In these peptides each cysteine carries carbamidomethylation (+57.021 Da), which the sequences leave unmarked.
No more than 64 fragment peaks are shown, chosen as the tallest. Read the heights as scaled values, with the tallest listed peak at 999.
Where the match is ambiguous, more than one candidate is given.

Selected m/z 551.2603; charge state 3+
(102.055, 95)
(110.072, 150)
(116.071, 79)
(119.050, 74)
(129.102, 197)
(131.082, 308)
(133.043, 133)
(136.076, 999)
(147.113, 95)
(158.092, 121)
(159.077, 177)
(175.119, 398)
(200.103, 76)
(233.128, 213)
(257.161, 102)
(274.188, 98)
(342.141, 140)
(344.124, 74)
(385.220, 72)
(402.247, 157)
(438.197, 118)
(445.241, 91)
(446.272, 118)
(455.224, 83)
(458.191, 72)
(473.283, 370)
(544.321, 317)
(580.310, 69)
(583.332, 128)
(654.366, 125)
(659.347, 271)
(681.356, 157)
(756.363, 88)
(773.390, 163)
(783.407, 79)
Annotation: 175.119 y1, 274.188 y2, 402.247 y3, 473.283 y4, 544.321 y5, 659.347 y6, 773.390 y7, 159.077 b2, 158.092 y1-NH3, 257.161 y2-NH3, 385.220 y3-NH3, 756.363 y7-NH3, 342.141 b5-H2O, 455.224 b6-H2O, 131.082 a2, 200.103 int. AQ, 102.055 immonium E, 136.076 immonium Y
Possible peptides: {"TGSGGIENYNDAAQVR": "99%"}
Modifications: none | Molecular formula: C67H106N22O27 | Matched intensity: 67% | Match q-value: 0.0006 | Measured neutral mass: 1650.759 Da

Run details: Species: Rattus norvegicus. Experimental condition: method: nanoLC-MS/MS, data-dependent acquisition, label-free. The protein sample was treated with trypsin for digestion.